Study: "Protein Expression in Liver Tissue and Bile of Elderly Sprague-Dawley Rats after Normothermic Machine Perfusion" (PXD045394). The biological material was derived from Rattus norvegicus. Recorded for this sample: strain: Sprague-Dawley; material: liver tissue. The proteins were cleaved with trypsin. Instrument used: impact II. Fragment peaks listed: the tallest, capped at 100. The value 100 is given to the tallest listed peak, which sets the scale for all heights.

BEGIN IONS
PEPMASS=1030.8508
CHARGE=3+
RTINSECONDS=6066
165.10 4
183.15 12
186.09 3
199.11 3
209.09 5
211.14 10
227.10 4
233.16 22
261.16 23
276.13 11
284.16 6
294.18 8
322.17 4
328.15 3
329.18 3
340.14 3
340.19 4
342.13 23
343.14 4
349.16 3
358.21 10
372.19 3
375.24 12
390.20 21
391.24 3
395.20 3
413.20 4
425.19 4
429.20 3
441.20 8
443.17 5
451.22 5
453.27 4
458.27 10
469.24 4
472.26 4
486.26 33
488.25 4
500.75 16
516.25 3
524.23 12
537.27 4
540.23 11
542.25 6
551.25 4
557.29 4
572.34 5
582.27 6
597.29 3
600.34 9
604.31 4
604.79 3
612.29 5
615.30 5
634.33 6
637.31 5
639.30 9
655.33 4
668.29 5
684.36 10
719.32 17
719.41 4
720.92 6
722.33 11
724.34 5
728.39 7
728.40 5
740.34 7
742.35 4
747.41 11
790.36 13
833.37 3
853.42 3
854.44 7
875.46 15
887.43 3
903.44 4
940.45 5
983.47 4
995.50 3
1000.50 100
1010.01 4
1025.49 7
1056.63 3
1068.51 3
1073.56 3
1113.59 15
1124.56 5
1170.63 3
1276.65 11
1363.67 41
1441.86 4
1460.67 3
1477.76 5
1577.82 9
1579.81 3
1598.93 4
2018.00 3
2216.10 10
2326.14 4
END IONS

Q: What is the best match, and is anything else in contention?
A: {"FLEPIFQPTPEDVTISYLPLAHMFER": 0.99}

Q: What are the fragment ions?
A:
209.09,int EP-H2O
227.10,int EP
233.16,a2
261.16,b2
276.13,int FQ
322.17,int LEP-H2O
328.15,int TPE
340.14,int AHM
340.19,int LEP
342.13,int PED
358.21,int PIF
372.19,b3-H2O
390.20,b3
443.17,int TPED
451.22,y3
453.27,int LEPI
469.24,b4-H2O
500.75,y8²⁺
540.23,int PTPED
542.25,int PEDVT
557.29,y9²⁺
572.34,a5
582.27,y4
600.34,b5
639.30,int PTPEDV
655.33,int PEDVTI
719.32,y5
719.41,a6
747.41,b6
790.36,y6
875.46,b7
903.44,y7
983.47,y8-NH3
1000.50,y8
1073.56,b9
1113.59,y9
1170.63,b10
1276.65,y10
1363.67,y11
1577.82,y13
2018.00,y17
2216.10,y19
2326.14,y20-H2O

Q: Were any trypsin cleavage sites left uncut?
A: None present.